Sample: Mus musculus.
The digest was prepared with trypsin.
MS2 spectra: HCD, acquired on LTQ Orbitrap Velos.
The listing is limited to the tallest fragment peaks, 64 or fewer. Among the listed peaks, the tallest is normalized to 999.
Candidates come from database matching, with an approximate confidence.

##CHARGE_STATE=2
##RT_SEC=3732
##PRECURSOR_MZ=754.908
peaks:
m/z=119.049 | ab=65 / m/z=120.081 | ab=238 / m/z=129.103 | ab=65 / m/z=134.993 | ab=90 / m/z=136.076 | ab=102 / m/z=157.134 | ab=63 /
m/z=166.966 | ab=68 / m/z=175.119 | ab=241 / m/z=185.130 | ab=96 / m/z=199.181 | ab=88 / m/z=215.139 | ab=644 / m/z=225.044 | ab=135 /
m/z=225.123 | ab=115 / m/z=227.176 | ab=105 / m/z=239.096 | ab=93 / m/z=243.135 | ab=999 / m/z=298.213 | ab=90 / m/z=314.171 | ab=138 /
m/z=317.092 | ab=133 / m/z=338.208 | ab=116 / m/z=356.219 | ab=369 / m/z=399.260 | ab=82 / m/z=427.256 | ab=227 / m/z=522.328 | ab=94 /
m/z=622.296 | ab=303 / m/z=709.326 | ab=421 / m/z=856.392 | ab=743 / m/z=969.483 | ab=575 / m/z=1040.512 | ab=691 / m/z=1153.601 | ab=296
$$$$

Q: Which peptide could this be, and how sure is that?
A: ELILALFSGENFR
Confidence: firm

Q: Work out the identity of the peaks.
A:
175.12	y1
622.30	y5
709.33	y6
856.39	y7
969.48	y8
1040.51	y9
1153.60	y10
243.14	b2
356.22	b3
225.12	b2-H2O
338.21	b3-H2O
522.33	b5-H2O
215.14	a2
157.13	internal LA-CO
185.13	internal LA
199.18	internal LI-CO
227.18	internal LI
298.21	internal ILA
120.08	immonium F

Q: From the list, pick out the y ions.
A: y1, y5, y6, y7, y8, y9 and y10.

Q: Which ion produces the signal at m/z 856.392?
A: The signal at m/z 856.392 is annotated y7: the last 7 residues (FSGENFR), charge 1+.

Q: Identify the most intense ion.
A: The signal at m/z 243.135 is annotated b2: the first 2 residues (EL), charge 1+.

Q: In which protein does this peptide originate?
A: Nuclear factor related to kappa-B-binding protein (Nfrkb, Q6PIJ4), residues 87 to 99.